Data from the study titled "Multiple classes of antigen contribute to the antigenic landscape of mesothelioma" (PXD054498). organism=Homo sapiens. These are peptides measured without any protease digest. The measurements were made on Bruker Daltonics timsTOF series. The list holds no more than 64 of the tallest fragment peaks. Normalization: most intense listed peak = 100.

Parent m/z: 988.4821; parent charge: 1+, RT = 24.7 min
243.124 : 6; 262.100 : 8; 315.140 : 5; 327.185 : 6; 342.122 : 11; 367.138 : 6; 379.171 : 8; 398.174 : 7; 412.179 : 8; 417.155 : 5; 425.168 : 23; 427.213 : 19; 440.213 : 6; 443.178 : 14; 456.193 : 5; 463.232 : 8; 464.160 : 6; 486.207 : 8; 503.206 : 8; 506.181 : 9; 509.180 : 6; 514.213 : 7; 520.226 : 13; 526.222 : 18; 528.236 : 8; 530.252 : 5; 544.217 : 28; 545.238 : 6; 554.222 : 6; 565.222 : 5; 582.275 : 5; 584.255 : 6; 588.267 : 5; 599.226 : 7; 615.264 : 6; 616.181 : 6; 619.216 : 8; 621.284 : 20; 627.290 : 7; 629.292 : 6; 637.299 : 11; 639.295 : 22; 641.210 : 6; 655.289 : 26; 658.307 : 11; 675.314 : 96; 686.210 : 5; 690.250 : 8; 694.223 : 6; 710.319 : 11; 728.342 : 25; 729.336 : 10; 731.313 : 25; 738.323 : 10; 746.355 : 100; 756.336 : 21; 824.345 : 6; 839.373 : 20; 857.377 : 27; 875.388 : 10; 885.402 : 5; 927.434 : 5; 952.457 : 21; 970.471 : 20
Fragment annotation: b2 243.124 | int PDE 342.122 | int PDET 443.178 | y4 463.232 | int PDETT 544.217 | a6 627.290 | b6 655.289 | y6 675.314 | y7-H2O 728.342 | y7-H2O 13C 729.336 | b7-H2O 738.323 | y7 746.355 | b7 756.336 | b8-H2O 839.373 | b8 857.377 | y8 875.388 | precursor-H2O 970.471
First choice: LEAPDETTL
Assignment confidence: 0.99
Also possible: none
Modified residues: none | Molecular formula: C42H69N9O18 | Mass error: -1.2 ppm | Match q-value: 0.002 | Protein's organism: Homo sapiens | Precursor neutral mass: 987.475 Da | Order not shown by the fragments: P4-D5